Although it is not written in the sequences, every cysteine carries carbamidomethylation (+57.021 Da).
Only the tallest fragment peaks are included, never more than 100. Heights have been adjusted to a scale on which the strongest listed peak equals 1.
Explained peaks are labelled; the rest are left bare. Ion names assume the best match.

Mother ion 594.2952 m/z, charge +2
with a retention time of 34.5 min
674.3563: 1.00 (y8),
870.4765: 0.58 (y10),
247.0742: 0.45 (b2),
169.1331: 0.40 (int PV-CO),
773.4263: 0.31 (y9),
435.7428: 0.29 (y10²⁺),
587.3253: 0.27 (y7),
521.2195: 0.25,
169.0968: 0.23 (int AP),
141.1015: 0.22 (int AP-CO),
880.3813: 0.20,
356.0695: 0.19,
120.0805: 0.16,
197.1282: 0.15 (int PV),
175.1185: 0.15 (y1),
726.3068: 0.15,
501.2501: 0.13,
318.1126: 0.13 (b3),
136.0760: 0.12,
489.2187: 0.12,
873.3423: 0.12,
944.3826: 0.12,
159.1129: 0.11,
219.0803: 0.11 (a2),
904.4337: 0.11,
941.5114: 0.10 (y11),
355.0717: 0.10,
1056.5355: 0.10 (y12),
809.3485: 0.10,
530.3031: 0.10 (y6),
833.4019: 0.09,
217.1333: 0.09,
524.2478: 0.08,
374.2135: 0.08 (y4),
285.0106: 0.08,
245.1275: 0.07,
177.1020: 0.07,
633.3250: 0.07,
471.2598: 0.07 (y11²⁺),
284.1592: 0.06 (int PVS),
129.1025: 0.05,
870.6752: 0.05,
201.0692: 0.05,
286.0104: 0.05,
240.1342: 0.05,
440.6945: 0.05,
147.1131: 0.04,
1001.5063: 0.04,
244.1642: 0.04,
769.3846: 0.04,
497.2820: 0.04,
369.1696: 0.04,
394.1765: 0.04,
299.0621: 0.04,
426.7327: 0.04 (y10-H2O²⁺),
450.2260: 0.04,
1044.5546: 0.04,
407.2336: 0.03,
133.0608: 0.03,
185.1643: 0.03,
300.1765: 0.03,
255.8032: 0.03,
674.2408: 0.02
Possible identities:
- MDAPVSGGVGAAR | 99%
Mods: none | Theoretical neutral mass: 1186.5765 Da | Mass error: -0.5 ppm | Share of listed intensity explained: 59% | Cleavages seen: 9 of 12 | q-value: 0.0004 | Protein: 3-hydroxyisobutyrate dehydrogenase, mitochondrial (HIBADH, P31937) | Taxon: Homo sapiens | Cleavage: one end was not made by the enzyme | Residues the ladder does not order: G8-V9, G10-A12

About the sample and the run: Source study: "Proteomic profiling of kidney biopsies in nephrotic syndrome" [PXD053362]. The sample is from Homo sapiens. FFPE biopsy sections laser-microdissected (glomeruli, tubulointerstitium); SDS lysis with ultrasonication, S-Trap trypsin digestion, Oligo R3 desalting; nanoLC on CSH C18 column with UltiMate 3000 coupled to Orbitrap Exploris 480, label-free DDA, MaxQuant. Recorded for this sample: material: laser-microdissected kidney biopsy tissue (FFPE); clinical group: idiopathic nephrotic syndrome. Proteins were cut into peptides with trypsin. Fragmentation was carried out by HCD, with Orbitrap Exploris 480 as the instrument.